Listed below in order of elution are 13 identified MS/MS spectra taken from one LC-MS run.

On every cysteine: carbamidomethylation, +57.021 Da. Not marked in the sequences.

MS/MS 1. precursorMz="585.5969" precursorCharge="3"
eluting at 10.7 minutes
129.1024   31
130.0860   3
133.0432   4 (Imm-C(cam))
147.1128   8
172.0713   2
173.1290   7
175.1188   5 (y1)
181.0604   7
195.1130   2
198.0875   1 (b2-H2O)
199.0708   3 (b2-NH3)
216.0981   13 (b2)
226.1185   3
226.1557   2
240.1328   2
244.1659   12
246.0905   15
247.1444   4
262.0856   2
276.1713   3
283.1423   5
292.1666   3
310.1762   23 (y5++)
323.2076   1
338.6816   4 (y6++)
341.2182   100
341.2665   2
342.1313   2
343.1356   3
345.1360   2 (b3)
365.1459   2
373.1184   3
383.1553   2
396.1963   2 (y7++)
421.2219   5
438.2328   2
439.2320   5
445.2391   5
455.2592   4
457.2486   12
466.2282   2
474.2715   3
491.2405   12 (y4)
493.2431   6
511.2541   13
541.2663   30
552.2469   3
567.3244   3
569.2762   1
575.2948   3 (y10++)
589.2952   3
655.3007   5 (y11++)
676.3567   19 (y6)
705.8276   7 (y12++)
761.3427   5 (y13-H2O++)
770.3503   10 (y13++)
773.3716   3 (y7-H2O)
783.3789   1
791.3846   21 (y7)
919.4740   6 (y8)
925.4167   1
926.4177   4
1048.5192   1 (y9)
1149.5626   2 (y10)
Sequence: SQETCTEKDGKGVCR
Estimated probability: 99%
Not ruled out: none found
Precursor mass error: -2.0 ppm
Residues whose order the peaks leave open: S1-Q2, G12-C14

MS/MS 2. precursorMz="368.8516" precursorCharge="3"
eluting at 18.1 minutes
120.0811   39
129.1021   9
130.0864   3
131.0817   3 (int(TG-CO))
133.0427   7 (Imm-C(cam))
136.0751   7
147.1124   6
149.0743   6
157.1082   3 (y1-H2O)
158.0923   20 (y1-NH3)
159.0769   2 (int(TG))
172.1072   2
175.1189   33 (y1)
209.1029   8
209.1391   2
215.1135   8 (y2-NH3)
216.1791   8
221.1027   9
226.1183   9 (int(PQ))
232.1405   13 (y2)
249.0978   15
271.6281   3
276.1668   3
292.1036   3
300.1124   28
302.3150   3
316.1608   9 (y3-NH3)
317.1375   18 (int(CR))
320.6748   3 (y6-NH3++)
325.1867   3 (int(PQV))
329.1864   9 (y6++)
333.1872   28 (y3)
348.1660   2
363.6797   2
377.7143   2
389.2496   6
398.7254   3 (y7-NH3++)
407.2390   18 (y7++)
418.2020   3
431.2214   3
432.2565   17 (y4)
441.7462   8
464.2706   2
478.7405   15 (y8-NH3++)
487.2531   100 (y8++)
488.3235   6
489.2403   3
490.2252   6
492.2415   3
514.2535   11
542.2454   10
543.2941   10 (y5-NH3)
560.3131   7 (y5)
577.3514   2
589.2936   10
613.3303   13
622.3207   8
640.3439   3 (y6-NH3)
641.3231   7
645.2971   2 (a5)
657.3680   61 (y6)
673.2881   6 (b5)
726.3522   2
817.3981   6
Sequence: MCRPQVTGR
Estimated probability: 99%
Not ruled out: none found
Precursor mass error: +0.1 ppm
Residues whose order the peaks leave open: none

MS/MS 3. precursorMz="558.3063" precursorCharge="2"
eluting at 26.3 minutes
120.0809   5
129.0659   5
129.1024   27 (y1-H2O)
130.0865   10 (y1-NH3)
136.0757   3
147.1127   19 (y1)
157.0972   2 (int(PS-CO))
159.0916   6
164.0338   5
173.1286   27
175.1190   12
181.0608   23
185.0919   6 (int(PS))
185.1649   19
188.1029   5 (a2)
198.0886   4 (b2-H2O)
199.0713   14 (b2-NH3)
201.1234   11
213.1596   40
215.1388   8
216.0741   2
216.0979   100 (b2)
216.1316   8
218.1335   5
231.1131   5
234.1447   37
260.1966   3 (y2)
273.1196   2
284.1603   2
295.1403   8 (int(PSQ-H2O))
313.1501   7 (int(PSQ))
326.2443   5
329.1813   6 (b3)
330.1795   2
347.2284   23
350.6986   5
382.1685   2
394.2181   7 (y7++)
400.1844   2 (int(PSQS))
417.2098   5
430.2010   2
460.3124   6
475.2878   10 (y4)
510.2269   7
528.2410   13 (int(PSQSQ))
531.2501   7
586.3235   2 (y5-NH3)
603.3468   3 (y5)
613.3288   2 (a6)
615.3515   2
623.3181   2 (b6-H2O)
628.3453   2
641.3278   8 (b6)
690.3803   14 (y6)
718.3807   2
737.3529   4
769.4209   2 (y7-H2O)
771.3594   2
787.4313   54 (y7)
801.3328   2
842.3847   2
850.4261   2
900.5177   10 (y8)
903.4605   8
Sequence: SQLPSQSQIK
Estimated probability: 98%
Not ruled out: none found
Precursor mass error: -0.2 ppm
Residues whose order the peaks leave open: S1-Q2, S7-Q8

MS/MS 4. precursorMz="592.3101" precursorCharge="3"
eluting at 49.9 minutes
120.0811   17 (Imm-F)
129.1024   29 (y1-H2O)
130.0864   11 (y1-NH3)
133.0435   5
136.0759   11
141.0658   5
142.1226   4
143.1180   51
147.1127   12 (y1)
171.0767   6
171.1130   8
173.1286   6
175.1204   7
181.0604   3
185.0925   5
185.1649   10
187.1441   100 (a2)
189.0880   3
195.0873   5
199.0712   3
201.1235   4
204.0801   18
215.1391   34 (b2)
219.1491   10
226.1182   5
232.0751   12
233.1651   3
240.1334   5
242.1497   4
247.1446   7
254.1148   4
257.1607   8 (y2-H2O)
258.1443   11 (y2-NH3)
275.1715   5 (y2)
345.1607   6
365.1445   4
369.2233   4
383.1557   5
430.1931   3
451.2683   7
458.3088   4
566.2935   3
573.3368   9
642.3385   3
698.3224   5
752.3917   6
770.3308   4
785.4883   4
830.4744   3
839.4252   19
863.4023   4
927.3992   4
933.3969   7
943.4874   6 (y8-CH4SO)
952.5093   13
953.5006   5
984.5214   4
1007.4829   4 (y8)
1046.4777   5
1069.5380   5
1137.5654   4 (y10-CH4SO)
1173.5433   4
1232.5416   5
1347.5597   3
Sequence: TLVFLGHTNM[Oxidation]EQIQK
Estimated probability: 90%
Not ruled out: none found
Precursor mass error: +0.1 ppm
Residues whose order the peaks leave open: T1-L2, V3-H7, T8-I13

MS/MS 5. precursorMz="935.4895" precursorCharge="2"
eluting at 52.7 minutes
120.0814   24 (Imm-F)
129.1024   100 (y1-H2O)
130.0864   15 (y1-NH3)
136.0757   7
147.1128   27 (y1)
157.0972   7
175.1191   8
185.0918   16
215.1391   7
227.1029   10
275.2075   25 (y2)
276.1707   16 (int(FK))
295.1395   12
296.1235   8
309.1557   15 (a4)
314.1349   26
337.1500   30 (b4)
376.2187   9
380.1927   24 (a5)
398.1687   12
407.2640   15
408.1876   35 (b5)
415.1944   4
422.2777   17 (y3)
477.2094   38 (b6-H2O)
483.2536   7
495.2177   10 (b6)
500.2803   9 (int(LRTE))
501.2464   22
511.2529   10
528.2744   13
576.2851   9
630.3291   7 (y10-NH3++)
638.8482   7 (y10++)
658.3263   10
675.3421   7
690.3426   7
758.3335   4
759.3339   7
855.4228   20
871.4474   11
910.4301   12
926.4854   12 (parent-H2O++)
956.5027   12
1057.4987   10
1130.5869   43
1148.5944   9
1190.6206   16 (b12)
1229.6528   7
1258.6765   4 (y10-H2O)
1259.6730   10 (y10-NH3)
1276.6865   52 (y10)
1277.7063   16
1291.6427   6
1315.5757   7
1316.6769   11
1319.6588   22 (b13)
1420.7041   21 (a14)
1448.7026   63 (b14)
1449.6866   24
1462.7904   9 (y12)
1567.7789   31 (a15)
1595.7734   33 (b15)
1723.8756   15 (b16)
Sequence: [Gln->pyro-Glu]-QAGPASVPLRTEEEFKK
Estimated probability: 99%
Not ruled out: none found
Precursor mass error: +0.7 ppm
Residues whose order the peaks leave open: Q1-P4, P8-E12

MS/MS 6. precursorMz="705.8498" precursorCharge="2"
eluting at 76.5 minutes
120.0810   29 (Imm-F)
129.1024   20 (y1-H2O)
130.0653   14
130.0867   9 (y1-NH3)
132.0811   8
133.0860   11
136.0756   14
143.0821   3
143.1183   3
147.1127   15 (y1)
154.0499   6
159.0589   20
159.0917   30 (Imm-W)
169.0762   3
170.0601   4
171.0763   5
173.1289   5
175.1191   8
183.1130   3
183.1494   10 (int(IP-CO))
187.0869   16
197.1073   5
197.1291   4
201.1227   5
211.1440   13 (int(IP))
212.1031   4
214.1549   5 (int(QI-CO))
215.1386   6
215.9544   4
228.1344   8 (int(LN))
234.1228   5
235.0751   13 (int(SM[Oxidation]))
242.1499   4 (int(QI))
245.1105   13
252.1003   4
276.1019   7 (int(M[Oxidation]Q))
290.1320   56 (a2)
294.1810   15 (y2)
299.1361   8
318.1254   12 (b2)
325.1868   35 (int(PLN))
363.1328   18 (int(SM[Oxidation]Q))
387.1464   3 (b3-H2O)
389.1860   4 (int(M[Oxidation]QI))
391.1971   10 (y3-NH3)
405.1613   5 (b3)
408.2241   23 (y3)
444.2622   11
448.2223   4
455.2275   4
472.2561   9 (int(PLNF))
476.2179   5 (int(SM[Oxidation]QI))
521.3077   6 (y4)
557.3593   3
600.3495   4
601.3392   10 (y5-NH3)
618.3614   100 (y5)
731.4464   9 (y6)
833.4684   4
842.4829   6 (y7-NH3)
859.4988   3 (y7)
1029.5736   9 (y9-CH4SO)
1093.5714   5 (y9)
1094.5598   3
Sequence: MWSM[Oxidation]QIPLNFK
Estimated probability: 98%
Not ruled out: none found
Precursor mass error: +1.1 ppm
Residues whose order the peaks leave open: M1-W2

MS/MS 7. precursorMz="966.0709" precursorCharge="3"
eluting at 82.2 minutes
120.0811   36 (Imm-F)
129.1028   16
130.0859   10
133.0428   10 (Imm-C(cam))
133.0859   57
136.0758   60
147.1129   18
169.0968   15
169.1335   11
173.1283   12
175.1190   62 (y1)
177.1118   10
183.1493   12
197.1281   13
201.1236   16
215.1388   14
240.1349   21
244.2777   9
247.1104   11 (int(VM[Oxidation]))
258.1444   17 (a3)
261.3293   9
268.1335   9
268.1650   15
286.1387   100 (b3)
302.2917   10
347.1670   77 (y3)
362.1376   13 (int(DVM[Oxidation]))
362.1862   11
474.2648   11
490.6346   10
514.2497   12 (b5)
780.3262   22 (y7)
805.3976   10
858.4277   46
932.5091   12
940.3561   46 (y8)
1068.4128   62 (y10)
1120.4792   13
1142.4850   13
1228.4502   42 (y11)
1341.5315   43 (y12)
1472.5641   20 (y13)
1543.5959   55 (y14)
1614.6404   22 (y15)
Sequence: DGLLDVM[Oxidation]VGDNHAAMLCGACGNFDGDR
Estimated probability: 90%
Not ruled out: none found
Precursor mass error: -4.7 ppm
Residues whose order the peaks leave open: D1-L3, L4-D5, V6-H12, G18-A19, G21-D24, G25-D26

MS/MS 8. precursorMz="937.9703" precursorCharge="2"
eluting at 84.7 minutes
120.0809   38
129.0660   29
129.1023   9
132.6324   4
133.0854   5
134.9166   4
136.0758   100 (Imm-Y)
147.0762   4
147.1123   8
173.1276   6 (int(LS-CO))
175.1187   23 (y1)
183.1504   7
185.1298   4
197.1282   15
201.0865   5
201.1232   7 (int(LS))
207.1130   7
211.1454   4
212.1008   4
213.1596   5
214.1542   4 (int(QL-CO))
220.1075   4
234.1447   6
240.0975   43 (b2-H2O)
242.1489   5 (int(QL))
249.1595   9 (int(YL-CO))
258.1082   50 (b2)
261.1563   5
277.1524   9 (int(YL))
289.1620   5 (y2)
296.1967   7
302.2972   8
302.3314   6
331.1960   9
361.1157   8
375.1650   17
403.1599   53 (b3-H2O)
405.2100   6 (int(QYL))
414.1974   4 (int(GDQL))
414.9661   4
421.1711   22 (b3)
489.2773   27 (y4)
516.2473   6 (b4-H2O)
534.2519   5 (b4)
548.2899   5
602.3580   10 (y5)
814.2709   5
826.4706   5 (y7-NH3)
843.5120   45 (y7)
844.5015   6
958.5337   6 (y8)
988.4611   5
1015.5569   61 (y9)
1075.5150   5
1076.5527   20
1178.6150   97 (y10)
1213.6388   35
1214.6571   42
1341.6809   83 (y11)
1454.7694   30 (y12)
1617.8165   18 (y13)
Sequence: EQYLYYGDQLLSLNR
Estimated probability: 99%
Not ruled out: none found
Precursor mass error: +2.7 ppm
Residues whose order the peaks leave open: E1-Q2, Q9-L10, S12-L13

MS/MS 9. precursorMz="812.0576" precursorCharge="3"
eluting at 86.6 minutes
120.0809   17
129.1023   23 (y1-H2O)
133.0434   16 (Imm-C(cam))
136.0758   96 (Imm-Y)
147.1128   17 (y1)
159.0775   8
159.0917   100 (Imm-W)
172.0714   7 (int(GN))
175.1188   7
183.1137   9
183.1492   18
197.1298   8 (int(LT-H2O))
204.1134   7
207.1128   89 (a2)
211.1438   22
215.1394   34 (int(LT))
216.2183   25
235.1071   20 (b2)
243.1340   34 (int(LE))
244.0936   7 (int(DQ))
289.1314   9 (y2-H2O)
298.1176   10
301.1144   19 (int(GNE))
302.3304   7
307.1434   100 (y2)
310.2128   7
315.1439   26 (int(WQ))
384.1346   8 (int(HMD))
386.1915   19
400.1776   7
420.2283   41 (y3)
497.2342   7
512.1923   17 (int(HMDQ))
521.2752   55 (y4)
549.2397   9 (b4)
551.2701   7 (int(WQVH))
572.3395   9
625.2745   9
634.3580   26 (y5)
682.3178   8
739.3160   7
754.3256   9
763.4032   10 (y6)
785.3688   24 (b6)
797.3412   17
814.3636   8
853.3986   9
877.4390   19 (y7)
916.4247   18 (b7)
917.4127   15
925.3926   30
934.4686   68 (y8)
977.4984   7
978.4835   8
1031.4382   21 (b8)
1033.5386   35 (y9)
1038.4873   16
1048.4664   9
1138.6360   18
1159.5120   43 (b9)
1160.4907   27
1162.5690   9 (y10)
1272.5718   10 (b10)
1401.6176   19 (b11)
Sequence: AYWQVHMDQLEVGNELTLCK
Estimated probability: 99%
Not ruled out: none found
Precursor mass error: +2.2 ppm
Residues whose order the peaks leave open: A1-Y2, W3-Q4, V5-H6

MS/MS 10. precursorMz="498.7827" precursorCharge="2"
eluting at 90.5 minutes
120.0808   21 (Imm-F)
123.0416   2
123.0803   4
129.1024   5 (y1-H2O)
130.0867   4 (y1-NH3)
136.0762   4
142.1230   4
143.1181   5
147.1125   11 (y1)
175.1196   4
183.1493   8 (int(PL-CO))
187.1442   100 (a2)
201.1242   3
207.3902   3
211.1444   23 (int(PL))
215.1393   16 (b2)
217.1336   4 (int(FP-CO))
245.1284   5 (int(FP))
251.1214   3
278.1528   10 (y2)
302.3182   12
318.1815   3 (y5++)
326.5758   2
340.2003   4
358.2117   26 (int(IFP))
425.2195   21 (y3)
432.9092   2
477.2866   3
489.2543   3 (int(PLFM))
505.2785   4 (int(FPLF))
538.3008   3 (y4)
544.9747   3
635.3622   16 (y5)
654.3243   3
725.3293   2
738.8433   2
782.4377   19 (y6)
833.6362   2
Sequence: TIFPLFMK
Estimated probability: 99%
Not ruled out: none found
Precursor mass error: -0.6 ppm
Residues whose order the peaks leave open: T1-I2

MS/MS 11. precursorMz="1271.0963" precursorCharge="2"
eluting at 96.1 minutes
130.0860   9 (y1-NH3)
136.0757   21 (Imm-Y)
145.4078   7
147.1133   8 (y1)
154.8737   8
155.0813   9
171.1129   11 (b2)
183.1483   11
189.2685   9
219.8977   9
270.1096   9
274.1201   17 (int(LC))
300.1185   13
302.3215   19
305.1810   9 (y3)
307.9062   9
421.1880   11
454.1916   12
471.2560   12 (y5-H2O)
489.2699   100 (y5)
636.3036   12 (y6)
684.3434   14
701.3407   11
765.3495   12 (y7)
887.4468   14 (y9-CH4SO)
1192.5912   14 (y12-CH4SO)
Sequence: VATDTTLCFLYSAFSVEM[Oxidation]PSTGK
Estimated probability: 90%
Not ruled out: none found
Precursor mass error: -1.3 ppm
Residues whose order the peaks leave open: V1-A2, T3-V16, P19-S20, T21-G22

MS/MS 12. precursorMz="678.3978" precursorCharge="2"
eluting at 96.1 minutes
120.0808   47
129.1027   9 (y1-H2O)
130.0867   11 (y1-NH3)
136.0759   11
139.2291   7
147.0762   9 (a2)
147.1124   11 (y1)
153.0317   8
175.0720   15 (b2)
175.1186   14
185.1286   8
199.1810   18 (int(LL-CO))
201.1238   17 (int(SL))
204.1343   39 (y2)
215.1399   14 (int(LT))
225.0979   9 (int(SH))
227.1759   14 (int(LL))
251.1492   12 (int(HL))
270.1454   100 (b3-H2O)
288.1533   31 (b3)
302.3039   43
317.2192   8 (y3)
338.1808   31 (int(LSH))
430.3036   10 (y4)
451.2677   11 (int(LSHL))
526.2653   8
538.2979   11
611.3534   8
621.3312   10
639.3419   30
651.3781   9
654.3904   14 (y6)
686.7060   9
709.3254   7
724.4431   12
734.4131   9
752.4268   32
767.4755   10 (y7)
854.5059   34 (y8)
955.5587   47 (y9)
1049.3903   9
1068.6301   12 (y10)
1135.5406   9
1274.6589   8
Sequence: SSLLTSLSHLLGK
Estimated probability: 99%
Not ruled out: none found
Precursor mass error: -0.7 ppm
Residues whose order the peaks leave open: S8-H9

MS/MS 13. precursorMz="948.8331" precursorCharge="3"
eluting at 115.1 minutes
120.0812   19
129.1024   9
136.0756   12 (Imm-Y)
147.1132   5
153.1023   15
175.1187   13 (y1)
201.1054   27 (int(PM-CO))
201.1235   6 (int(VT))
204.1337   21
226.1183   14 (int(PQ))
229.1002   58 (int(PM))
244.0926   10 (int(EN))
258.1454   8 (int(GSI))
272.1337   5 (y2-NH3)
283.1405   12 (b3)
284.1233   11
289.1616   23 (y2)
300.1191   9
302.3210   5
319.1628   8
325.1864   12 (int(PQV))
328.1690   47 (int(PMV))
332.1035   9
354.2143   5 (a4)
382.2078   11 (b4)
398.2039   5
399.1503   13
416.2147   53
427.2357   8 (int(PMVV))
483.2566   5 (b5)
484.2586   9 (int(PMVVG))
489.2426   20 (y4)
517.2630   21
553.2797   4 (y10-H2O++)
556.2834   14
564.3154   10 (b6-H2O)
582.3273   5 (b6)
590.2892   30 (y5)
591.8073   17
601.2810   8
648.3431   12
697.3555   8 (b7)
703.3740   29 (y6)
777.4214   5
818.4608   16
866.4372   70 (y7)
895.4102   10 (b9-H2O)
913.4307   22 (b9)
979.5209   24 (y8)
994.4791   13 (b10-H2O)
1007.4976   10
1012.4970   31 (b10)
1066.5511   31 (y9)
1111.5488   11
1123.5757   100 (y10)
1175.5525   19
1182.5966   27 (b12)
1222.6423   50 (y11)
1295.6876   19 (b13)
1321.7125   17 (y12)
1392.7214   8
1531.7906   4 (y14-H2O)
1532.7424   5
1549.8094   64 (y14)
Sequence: GPQVTVDSEVVALPMVVGSIYITAENR
Estimated probability: 99%
Not ruled out: none found
Precursor mass error: +1.3 ppm
Residues whose order the peaks leave open: G1-Q3, S8-E9, V11-A12, P14-M15, A24-E25

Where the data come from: Sample source (organism): Mus musculus. Urine: 3 kDa filter, urea in-solution trypsin digestion, C18 desalting. Prostate: SDS/deoxycholate homogenization, 30 kDa filter-aided trypsin digestion, SCX and C18 cleanup. NanoLC C18, Q Exactive HF, top-15 DDA HCD, label-free. The sample: material: prostate; treatment: untreated; time: 8 weeks. Peptides were generated by digestion with trypsin. Fragmentation technique: HCD.